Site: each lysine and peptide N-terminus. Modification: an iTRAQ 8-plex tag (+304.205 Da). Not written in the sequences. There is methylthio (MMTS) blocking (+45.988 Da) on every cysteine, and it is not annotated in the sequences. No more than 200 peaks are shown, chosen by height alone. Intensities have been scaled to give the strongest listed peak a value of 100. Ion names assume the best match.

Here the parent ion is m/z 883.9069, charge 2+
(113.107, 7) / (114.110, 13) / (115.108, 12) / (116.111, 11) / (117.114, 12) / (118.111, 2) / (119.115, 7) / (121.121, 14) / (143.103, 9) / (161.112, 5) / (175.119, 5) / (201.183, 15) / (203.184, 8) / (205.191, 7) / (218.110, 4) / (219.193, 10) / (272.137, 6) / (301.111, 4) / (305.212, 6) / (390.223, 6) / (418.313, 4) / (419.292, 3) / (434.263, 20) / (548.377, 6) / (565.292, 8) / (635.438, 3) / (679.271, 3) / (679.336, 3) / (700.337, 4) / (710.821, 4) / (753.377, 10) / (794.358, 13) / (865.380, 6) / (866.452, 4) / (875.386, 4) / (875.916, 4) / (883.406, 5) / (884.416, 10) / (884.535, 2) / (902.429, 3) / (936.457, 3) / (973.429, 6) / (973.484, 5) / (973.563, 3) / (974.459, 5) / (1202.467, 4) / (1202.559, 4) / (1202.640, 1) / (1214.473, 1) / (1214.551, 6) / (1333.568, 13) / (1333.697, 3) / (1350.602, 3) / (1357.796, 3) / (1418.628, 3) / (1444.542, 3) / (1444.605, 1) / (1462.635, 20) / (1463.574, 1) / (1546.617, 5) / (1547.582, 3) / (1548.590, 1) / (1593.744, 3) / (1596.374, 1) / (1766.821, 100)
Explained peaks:
175.119 y1 +R
700.337 y5
902.429 y7 +AM
1333.568 y11
434.263 b1 +E
565.292 b2 +M
679.336 b3 +N
794.358 b4 +D
936.457 b6 +AA
1214.551 b8 +MF
272.137 y2-NH3
875.386 p-NH3^2
1766.821 p
305.212 cleaved tag
113.107 tag reporter
114.110 tag reporter
115.108 tag reporter
116.111 tag reporter
117.114 tag reporter
118.111 tag reporter
119.115 tag reporter
121.121 tag reporter
Hits:
#1 EMNDAAMFYTNR (confidence 99%)
Molecular formula: C68[13C]7H115N20[15N]O24S2
Theoretical neutral mass: 1765.8070 Da
Mass error: -4.4 ppm
Bond coverage: 9 of 11
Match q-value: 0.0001
Species: Homo sapiens
Precursor neutral mass: 1765.799 Da

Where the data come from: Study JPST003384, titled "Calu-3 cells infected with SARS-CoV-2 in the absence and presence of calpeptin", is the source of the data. Origin (species): Homo sapiens. The protease used was trypsin. Acquired on TripleTOF 5600.